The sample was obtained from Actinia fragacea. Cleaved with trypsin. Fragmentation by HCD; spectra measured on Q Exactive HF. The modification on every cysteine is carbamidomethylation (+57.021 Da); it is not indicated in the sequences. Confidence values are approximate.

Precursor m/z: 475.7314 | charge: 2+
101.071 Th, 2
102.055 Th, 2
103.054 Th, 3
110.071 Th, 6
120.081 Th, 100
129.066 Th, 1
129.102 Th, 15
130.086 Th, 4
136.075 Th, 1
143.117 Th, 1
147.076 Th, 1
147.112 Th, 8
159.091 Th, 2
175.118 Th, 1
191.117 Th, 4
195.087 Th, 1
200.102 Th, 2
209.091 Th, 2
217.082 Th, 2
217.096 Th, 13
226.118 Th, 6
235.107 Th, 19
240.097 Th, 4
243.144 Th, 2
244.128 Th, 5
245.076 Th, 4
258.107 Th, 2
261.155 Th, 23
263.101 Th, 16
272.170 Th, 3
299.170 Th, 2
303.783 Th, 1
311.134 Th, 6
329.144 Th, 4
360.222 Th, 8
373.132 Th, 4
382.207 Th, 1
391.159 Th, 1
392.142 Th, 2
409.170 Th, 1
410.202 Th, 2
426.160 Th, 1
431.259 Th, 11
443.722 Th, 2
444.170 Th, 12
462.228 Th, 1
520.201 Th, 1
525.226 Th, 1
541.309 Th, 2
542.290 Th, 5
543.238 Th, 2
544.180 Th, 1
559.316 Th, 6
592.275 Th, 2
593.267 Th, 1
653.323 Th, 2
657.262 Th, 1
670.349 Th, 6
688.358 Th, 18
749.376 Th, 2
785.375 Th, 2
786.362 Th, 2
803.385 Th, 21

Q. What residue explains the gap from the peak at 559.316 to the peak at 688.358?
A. The gap amounts to 129.042; the matching residue is glutamate (E) at residue mass 129.043.

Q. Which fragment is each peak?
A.
101.071: immonium Q
102.055: immonium E
120.081: immonium F
129.102: y1-H2O
130.086: y1-NH3
147.112: y1
200.102: internal QA
217.082: internal DE-CO
235.107: a2
240.097: internal EQ-H2O
243.144: y2-H2O
244.128: y2-NH3
245.076: internal DE
258.107: internal EQ
261.155: y2
263.101: b2
299.170: internal QAV
311.134: internal EQA-H2O
329.144: internal EQA
360.222: y3
373.132: internal DEQ
392.142: b3
431.259: y4
444.170: internal DEQA
520.201: b4
542.290: y5-NH3
559.316: y5
670.349: y6-H2O
688.358: y6
785.375: y7-H2O
786.362: y7-NH3
803.385: y7

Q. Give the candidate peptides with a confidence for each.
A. FDEQAVNK - confident, 99%

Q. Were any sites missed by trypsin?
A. No missed cleavages.

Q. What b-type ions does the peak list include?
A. b2, b3 and b4.

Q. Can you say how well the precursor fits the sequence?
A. Referenced to the computed m/z of 475.7325, the error is -2.4 ppm.